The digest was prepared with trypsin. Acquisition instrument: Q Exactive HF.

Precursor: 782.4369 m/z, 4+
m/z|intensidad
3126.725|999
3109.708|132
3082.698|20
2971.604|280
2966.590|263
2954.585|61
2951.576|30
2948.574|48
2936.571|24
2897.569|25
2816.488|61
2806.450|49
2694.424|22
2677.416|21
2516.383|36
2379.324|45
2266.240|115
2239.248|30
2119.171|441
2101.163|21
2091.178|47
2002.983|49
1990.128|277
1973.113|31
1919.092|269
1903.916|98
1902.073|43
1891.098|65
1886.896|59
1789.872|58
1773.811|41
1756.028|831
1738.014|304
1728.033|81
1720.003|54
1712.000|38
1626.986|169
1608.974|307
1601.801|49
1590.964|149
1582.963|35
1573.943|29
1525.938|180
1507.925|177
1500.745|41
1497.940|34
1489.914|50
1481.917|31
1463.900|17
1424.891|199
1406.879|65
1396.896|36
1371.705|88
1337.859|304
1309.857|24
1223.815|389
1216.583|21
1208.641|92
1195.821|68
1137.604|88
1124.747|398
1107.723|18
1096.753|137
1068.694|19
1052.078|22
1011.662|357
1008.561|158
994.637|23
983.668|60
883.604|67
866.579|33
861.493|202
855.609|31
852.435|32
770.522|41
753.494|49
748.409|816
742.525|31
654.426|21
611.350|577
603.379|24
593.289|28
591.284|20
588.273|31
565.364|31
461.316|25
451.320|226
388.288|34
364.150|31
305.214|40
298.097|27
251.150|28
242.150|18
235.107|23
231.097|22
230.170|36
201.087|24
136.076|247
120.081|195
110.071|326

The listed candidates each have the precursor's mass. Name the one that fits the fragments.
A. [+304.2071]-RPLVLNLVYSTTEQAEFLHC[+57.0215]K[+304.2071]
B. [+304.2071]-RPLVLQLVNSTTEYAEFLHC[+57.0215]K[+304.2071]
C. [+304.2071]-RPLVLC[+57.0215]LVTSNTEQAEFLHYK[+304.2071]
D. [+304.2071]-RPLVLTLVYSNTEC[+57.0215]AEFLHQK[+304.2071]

Candidate B: [+304.2071]-RPLVLQLVNSTTEYAEFLHC[+57.0215]K[+304.2071].

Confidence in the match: 99%
Peak assignments:
| m/z | ion |
|---|---|
| 110.071 | imm. H |
| 120.081 | imm. F |
| 136.076 | imm. Y |
| 201.087 | AE internal |
| 231.097 | TE internal |
| 235.107 | YA internal |
| 242.150 | LQ internal |
| 251.150 | LH internal |
| 298.097 | HC[+57.0215] internal |
| 305.214 | intact tag |
| 364.150 | EYA internal |
| 451.320 | y1 |
| 461.316 | b1 |
| 611.350 | y2 |
| 654.426 | b3-NH3 |
| 742.525 | a4 |
| 748.409 | y3 |
| 753.494 | b4-NH3 |
| 770.522 | b4 |
| 855.609 | a5 |
| 861.493 | y4 |
| 866.579 | b5-NH3 |
| 883.604 | b5 |
| 983.668 | a6 |
| 994.637 | b6-NH3 |
| 1008.561 | y5 |
| 1011.662 | b6 |
| 1096.753 | a7 |
| 1107.723 | b7-NH3 |
| 1124.747 | b7 |
| 1137.604 | y6 |
| 1195.821 | a8 |
| 1208.641 | y7 |
| 1223.815 | b8 |
| 1309.857 | a9 |
| 1337.859 | b9 |
| 1371.705 | y8 |
| 1396.896 | a10 |
| 1406.879 | b10-H2O |
| 1424.891 | b10 |
| 1497.940 | a11 |
| 1500.745 | y9 |
| 1507.925 | b11-H2O |
| 1525.938 | b11 |
| 1601.801 | y10 |
| 1608.974 | b12-H2O |
| 1626.986 | b12 |
| 1728.033 | a13 |
| 1738.014 | b13-H2O |
| 1756.028 | b13 |
| 1789.872 | y12 |
| 1886.896 | y13-NH3 |
| 1891.098 | a14 |
| 1902.073 | b14-NH3 |
| 1903.916 | y13 |
| 1919.092 | b14 |
| 1973.113 | b15-NH3 |
| 1990.128 | b15 |
| 2002.983 | y14 |
| 2091.178 | a16 |
| 2101.163 | b16-H2O |
| 2119.171 | b16 |
| 2266.240 | b17 |
| 2379.324 | b18 |
| 2516.383 | b19 |
| 3126.725 | parent |